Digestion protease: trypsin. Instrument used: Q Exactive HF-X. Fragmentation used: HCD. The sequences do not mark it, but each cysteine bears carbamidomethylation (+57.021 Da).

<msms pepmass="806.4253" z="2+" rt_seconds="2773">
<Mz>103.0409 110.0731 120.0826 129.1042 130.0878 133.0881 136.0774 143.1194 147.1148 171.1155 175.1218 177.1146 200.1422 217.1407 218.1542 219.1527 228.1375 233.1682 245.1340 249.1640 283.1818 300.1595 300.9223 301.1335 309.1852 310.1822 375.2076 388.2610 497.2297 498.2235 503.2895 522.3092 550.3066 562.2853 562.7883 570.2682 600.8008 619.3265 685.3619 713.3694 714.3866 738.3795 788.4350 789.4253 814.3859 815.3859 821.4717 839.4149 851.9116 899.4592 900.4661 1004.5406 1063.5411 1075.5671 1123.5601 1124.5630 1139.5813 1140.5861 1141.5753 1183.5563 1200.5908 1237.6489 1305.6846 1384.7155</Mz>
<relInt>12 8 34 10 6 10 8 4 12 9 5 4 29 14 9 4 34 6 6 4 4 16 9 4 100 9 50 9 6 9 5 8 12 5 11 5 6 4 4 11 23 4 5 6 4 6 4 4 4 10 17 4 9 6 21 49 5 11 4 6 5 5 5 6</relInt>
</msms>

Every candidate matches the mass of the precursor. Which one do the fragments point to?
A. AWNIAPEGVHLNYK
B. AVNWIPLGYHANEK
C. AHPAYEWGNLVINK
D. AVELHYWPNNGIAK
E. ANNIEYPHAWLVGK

D: AVELHYWPNNGIAK. The counts of b and y ions that match are 3 for A, 2 for B, 2 for C, 7 for D and 1 for E.

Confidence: probable
Annotation: 200.1422 = y2-H2O, 300.1595 = b3, 147.1148 = y1, 550.3066 = b5, 713.3694 = b6, 129.1042 = y1-H2O, 899.4592 = b7, 388.2610 = y4, 171.1155 = b2, 218.1542 = y2, 110.0731 = imm. H, 136.0774 = imm. Y, 522.3092 = a5, 130.0878 = y1-NH3, 143.1194 = a2